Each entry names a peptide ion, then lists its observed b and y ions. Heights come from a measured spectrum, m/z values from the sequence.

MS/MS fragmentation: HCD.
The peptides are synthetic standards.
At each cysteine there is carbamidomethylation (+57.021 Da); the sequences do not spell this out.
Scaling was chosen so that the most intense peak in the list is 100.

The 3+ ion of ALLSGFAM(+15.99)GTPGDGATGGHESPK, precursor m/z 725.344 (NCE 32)
147.113 -> 23 = y_1;
185.128 -> 81 = b_2;
244.166 -> 27 = y_2;
298.213 -> 16 = b_3;
331.198 -> 13 = y_3;
406.698 -> 16 = y_8 2+;
556.752 -> 7 = y_12 2+;
589.334 -> 7 = b_6;
597.299 -> 10 = y_5;
605.278 -> 100 = y_13 2+;
654.321 -> 10 = y_6;
655.802 -> 8 = y_14 2+;
684.313 -> 10 = y_15 2+;
711.342 -> 27 = y_7;
757.831 -> 12 = y_16 2+;
793.349 -> 19 = y_17 2+;
807.407 -> 8 = b_8;
812.390 -> 28 = y_8;
938.910 -> 17 = y_20 2+;
940.448 -> 32 = y_10;
1055.475 -> 12 = y_11;
1112.497 -> 13 = y_12;
1209.549 -> 90 = y_13;
1367.619 -> 10 = y_15

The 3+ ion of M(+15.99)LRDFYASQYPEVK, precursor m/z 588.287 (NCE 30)
147.113 -> 22 = y_1;
236.642 -> 3 = y_4 2+;
246.181 -> 33 = y_2;
261.127 -> 3 = b_2;
340.165 -> 7 = b_5 2+;
375.224 -> 3 = y_3;
421.697 -> 13 = b_6 2+;
425.719 -> 7 = y_7 2+;
457.215 -> 13 = b_7 2+;
461.237 -> 2 = y_8 2+;
472.277 -> 100 = y_4;
500.731 -> 8 = b_8 2+;
532.255 -> 15 = b_4;
635.340 -> 75 = y_5;
646.292 -> 12 = b_10 2+;
679.323 -> 90 = b_5;
763.398 -> 21 = y_6;
842.387 -> 92 = b_6;
850.430 -> 71 = y_7;
913.424 -> 46 = b_7;
921.468 -> 35 = y_8;
1000.456 -> 10 = b_8;
1128.514 -> 13 = b_9

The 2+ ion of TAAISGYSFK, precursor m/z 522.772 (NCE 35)
147.113 -> 10 = y_1;
173.092 -> 100 = b_2;
244.129 -> 52 = b_3;
294.181 -> 21 = y_2;
357.213 -> 1 = b_4;
381.213 -> 29 = y_3;
401.211 -> 1 = y_7 2+;
544.277 -> 8 = y_4;
601.298 -> 21 = y_5;
688.330 -> 89 = y_6;
801.414 -> 36 = y_7;
872.451 -> 65 = y_8;
943.488 -> 7 = y_9

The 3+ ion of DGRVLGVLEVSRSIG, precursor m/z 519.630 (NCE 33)
173.056 -> 1 = b_2;
189.123 -> 8 = y_2;
276.155 -> 2 = y_3;
299.669 -> 3 = b_6 2+;
309.682 -> 4 = y_6 2+;
329.157 -> 2 = b_3;
349.203 -> 6 = b_7 2+;
374.203 -> 1 = y_7 2+;
405.745 -> 4 = b_8 2+;
428.225 -> 2 = b_4;
430.745 -> 2 = y_8 2+;
432.257 -> 8 = y_4;
470.267 -> 3 = b_9 2+;
519.289 -> 79 = y_5;
598.331 -> 40 = b_6;
618.357 -> 72 = y_6;
641.367 -> 9 = b_12 2+;
684.883 -> 21 = b_13 2+;
697.399 -> 100 = b_7;
741.425 -> 2 = b_14 2+;
747.400 -> 62 = y_7;
810.483 -> 23 = b_8;
860.484 -> 12 = y_8;
939.526 -> 16 = b_9;
1016.573 -> 1 = y_10

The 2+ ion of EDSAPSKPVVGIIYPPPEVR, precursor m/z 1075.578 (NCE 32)
175.119 -> 6 = y_1;
245.077 -> 3 = b_2;
274.187 -> 13 = y_2;
332.109 -> 6 = b_3;
403.146 -> 6 = b_4;
500.199 -> 2 = b_5;
500.283 -> 3 = y_4;
587.231 -> 2 = b_6;
597.336 -> 10 = y_5;
694.388 -> 66 = y_6;
715.326 -> 3 = b_7;
718.419 -> 2 = y_13 2+;
782.466 -> 5 = y_14 2+;
812.378 -> 2 = b_8;
857.452 -> 21 = y_7;
874.509 -> 15 = y_16 2+;
910.027 -> 2 = y_17 2+;
911.447 -> 2 = b_9;
953.543 -> 6 = y_18 2+;
970.536 -> 16 = y_8;
1010.515 -> 3 = b_10;
1011.057 -> 1 = y_19 2+;
1067.537 -> 1 = b_11;
1083.620 -> 5 = y_9;
1140.641 -> 33 = y_10;
1180.621 -> 2 = b_12;
1239.710 -> 15 = y_11;
1293.705 -> 3 = b_13;
1338.778 -> 4 = y_12;
1435.831 -> 100 = y_13;
1456.768 -> 5 = b_14;
1563.926 -> 2 = y_14;
1650.958 -> 4 = y_15;
1748.010 -> 7 = y_16;
1876.969 -> 1 = b_18

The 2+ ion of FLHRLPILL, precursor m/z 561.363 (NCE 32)
132.102 -> 16 = y_1;
245.186 -> 40 = y_2;
261.160 -> 9 = b_2;
277.664 -> 3 = b_4 2+;
334.206 -> 35 = b_5 2+;
358.270 -> 1 = y_3;
382.732 -> 96 = b_6 2+;
398.219 -> 10 = b_3;
431.287 -> 32 = y_7 2+;
439.274 -> 89 = b_7 2+;
455.323 -> 7 = y_4;
487.829 -> 7 = y_8 2+;
495.816 -> 35 = b_8 2+;
554.320 -> 23 = b_4;
568.407 -> 4 = y_5;
667.404 -> 51 = b_5;
724.508 -> 22 = y_6;
764.457 -> 4 = b_6;
861.567 -> 62 = y_7;
877.541 -> 100 = b_7;
974.651 -> 4 = y_8;
990.625 -> 21 = b_8

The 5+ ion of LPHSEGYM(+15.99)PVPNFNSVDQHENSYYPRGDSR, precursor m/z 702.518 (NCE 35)
175.119 -> 19 = y_1;
211.144 -> 13 = b_2;
262.151 -> 100 = y_2;
348.203 -> 4 = b_3;
434.199 -> 16 = y_4;
466.203 -> 15 = b_8 2+;
507.244 -> 5 = y_8 2+;
550.760 -> 11 = y_9 2+;
564.278 -> 7 = b_5;
607.781 -> 7 = y_10 2+;
621.299 -> 9 = b_6;
637.286 -> 5 = y_16 3+;
672.302 -> 10 = y_11 2+;
740.832 -> 15 = y_12 2+;
784.362 -> 31 = b_7;
794.688 -> 13 = y_20 3+;
804.861 -> 22 = y_13 2+;
862.375 -> 12 = y_14 2+;
911.909 -> 7 = y_15 2+;
931.398 -> 42 = b_8;
955.425 -> 21 = y_16 2+;
1012.446 -> 11 = y_17 2+;
1085.980 -> 5 = y_18 2+;
1143.002 -> 6 = y_19 2+

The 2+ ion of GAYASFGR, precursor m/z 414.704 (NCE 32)
129.066 -> 10 = b_2;
175.119 -> 12 = y_1;
232.140 -> 8 = y_2;
233.624 -> 1 = y_4 2+;
292.129 -> 17 = b_3;
350.674 -> 1 = y_6 2+;
363.166 -> 2 = b_4;
379.209 -> 15 = y_3;
466.241 -> 93 = y_4;
537.278 -> 100 = y_5;
700.341 -> 28 = y_6

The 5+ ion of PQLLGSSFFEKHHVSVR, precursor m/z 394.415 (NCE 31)
175.119 -> 15 = y_1;
226.119 -> 100 = b_2;
299.177 -> 26 = y_5 2+;
339.203 -> 97 = b_3;
361.219 -> 36 = y_3;
367.706 -> 20 = y_6 2+;
380.209 -> 7 = y_9 3+;
429.232 -> 11 = y_10 3+;
431.754 -> 24 = y_7 2+;
458.242 -> 13 = y_11 3+;
460.288 -> 27 = y_4;
496.275 -> 25 = y_8 2+;
506.260 -> 5 = y_13 3+;
569.809 -> 49 = y_9 2+;
597.347 -> 38 = y_5;
643.344 -> 24 = y_10 2+;
686.860 -> 16 = y_11 2+;
734.406 -> 35 = y_6;
862.501 -> 6 = y_7

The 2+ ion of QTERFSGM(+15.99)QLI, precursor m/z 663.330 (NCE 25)
132.102 -> 8 = y_1;
230.114 -> 4 = b_2;
245.186 -> 19 = y_2;
373.245 -> 4 = y_3;
477.211 -> 33 = b_8 2+;
515.257 -> 5 = b_4;
541.240 -> 100 = b_9 2+;
597.782 -> 35 = b_10 2+;
662.326 -> 9 = b_5;
749.358 -> 11 = b_6;
806.379 -> 6 = b_7;
811.402 -> 2 = y_7;
953.415 -> 26 = b_8;
967.503 -> 4 = y_8;
1081.473 -> 39 = b_9;
1194.557 -> 4 = b_10

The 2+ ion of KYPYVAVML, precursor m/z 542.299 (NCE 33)
132.102 -> 64 = y_1;
263.142 -> 100 = y_2;
292.166 -> 7 = b_2;
361.697 -> 9 = b_6 2+;
552.282 -> 11 = b_4;
651.350 -> 29 = b_5;
722.387 -> 95 = b_6;
821.456 -> 98 = b_7;
952.496 -> 20 = b_8